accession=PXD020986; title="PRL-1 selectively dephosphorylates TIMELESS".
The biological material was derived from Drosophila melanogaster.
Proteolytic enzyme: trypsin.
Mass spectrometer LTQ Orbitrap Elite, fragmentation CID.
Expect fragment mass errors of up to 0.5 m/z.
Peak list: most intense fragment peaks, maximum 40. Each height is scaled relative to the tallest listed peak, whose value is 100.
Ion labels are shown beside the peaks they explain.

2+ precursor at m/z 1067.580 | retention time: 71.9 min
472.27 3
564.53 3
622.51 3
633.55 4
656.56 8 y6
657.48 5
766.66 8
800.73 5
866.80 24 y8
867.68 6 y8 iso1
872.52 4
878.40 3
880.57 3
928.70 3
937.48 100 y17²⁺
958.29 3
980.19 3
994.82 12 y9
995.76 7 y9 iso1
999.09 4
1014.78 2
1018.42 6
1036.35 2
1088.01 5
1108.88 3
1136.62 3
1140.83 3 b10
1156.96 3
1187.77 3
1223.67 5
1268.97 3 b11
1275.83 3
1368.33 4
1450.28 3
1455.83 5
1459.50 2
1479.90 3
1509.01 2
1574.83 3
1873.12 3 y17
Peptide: NM[+15.9949]PPTELLDLQPLPISALR
Probability correct: 0.60
Lower-ranked matches: something else 0.40
Neutral mass: 2133.145 Da